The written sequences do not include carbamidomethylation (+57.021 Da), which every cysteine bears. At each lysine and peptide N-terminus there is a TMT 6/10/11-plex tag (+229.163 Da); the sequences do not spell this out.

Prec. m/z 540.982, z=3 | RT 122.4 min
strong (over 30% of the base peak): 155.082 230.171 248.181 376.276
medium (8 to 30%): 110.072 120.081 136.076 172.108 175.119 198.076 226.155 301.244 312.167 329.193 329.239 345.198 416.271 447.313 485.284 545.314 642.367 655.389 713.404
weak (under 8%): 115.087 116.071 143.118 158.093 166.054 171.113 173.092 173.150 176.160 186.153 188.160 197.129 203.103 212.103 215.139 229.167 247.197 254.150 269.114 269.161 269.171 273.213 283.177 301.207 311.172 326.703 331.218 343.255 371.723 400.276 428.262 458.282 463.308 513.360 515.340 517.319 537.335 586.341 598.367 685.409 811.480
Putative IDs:
1. VSEPAPGVGLGVPGR [firm, 99%]
Explained intensity: 46%
Backbone bonds with an ion: 12 of 14
Observed mass: 1619.924 Da
Residues the ladder does not order: G7-V8, P13-G14
Annotated peaks:
  230.171 tag ion
  175.119 y1
  545.314 b3
  485.284 y5
  312.167 y3-NH3
  329.193 y3
  329.239 b1
  655.389 y7
  713.404 b5
  642.367 b4
  301.244 a1
  416.271 b2
  685.409 a5
  254.150 int(PGV)
  158.093 y1-NH3
  311.172 int(PGVG)
  598.367 y6
  517.319 a3
  811.480 y9
  428.262 y4

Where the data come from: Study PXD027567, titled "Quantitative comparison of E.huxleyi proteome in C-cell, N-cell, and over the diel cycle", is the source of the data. Sample organism: Emiliania huxleyi. Peptides were produced with trypsin as the protease. Acquisition details: instrument Q Exactive HF, fragmentation HCD.